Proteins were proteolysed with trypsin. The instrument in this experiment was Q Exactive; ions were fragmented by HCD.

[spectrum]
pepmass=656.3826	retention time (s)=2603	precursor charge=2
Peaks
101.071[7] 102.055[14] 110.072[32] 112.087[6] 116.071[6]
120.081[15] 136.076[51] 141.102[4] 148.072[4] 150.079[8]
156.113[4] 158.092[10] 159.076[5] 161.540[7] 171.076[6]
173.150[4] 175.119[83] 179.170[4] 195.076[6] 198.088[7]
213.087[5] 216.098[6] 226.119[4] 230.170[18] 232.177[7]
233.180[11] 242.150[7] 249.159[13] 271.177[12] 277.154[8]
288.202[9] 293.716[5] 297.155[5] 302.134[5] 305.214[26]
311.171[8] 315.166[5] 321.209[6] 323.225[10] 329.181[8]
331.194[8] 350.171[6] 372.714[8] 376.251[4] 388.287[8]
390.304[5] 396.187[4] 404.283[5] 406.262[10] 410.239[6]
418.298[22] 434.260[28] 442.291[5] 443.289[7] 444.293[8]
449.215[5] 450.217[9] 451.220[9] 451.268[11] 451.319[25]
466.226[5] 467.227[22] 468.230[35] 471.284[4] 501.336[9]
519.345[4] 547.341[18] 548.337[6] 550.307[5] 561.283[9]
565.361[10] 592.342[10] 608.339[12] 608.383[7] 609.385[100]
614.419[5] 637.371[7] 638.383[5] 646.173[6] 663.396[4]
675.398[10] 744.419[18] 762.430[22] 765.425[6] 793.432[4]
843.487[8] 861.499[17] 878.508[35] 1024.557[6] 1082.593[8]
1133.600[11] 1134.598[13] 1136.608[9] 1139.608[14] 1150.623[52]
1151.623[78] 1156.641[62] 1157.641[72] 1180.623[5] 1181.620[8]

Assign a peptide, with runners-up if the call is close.
(+304.21)-EIQSVYIR [99%]

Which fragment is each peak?
y1 (175.119), immonium Y (136.076), y7 (878.508), b1 (434.260), tag ion (305.214), b4 (762.430), b4-H2O (744.419), b2 (547.341), b5 (861.499), immonium E (102.055), y2-NH3 (271.177), y3 (451.268), y1-NH3 (158.092), b3 (675.398), a1 (406.262), y2 (288.202), internal IQS (329.181), internal IQS-H2O (311.171), b5-H2O (843.487), immonium Q (101.071), y5 (637.371), b6 (1024.557), internal SVY (350.171), immonium R-NH3 (112.087), y6 (765.425), internal QSV (315.166), internal QSV-H2O (297.155), a2 (519.345)

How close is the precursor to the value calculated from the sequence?
The deviation from the calculated m/z of 656.3832 is -0.9 ppm.

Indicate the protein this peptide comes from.
Pygopus homolog 2 (PYGO2, Q9BRQ0), residues 387 to 394.

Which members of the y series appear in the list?
y1, y2, y3, y5, y6 and y7.